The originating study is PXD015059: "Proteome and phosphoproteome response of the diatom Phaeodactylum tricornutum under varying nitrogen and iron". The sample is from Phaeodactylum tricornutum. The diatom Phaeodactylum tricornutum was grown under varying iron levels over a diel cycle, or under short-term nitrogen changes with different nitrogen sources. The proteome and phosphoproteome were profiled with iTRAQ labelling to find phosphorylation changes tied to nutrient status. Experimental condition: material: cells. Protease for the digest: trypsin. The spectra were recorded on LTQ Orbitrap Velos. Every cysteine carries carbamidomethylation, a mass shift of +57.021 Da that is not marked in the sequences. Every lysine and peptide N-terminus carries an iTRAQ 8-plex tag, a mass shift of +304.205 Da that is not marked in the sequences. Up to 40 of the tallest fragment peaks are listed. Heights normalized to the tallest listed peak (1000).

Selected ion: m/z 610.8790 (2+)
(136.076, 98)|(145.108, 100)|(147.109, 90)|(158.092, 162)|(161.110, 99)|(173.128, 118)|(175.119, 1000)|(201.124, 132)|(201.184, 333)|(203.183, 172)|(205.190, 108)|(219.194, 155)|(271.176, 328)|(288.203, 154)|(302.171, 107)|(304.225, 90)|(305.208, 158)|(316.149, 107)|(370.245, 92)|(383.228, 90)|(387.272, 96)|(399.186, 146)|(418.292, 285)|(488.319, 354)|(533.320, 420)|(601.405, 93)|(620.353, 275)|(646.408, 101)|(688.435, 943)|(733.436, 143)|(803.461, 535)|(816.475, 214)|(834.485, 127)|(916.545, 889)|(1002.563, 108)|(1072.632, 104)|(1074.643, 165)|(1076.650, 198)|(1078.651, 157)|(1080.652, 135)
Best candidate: IDSITVLR [0.99]
Modified residues: only the fixed ones
Chemical formula: C47[13C]7H97N14[15N]O16
Calculated monoisotopic mass: 1219.7443 Da
Cleavages seen: 7 of 7
Protein: Large ribosomal subunit protein bL19c (rpl19, A0T0C7)
Location: 86-93
Neutral mass: 1219.743 Da
Labelled peaks: 175.119 = y1 +R, 288.203 = y2 +L, 387.272 = y3 +V, 488.319 = y4 +T, 601.405 = y5 +I, 688.435 = y6 +S, 803.461 = y7 +D, 418.292 = b1 +I, 533.320 = b2 +D, 620.353 = b3 +S, 733.436 = b4 +I, 834.485 = b5 +T, 158.092 = y1-17, 271.176 = y2-17, 370.245 = y3-17, 816.475 = b5-18, 173.128 = int(SI-28), 201.124 = int(SI), 302.171 = int(SIT), 316.149 = int(DSI)